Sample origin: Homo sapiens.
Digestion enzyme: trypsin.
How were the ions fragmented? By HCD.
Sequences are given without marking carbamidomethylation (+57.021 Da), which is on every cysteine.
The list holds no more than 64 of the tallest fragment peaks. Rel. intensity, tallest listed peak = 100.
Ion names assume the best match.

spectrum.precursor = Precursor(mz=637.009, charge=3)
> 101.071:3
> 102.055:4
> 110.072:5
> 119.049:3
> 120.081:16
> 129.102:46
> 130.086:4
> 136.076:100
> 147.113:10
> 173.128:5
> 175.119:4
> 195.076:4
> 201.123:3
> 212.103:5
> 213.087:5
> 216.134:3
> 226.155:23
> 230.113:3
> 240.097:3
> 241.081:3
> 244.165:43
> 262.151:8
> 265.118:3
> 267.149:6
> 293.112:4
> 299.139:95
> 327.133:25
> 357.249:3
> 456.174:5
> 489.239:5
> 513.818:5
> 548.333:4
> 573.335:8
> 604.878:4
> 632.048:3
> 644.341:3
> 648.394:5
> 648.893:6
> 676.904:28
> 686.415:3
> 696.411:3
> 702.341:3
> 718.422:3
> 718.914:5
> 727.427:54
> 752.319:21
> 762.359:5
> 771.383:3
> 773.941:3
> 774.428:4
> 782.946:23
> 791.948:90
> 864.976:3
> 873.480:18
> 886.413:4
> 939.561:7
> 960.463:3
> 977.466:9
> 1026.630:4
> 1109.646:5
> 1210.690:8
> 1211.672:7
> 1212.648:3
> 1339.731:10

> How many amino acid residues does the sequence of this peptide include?
Number of residues: 18.

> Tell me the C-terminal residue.
K (lysine).

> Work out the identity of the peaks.
y(1) +K 147.11
y(2) +P 244.17
y(6) 573.34
y(7) +I 686.42
y(10) +PGV 939.56
y(11)++ +R 548.33
y(12)++ +I 604.88
y(13)++ +S 648.39
y(14)++ +G 676.90
y(15)++ +T 727.43
y(16)++ +E 791.95
y(17)++ +Y 873.48
b(2) +YY 327.13
b(3) +E 456.17
y(1)-H2O 129.10
y(1)-NH3 130.09
y(2)-H2O 226.16
y(15)-H2O++ 718.42
y(15)-NH3++ 718.91
y(16)-H2O++ 782.95
a(2) 299.14
int SI-CO 173.13
int SI 201.12
int SK 216.13
int YE-CO 265.12
int YE 293.11
imm. E 102.06
imm. Y 136.08
y(13)++ isotope 648.89

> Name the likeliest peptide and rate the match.
1) YYETGSIRPGVIGGSKPK: 0.99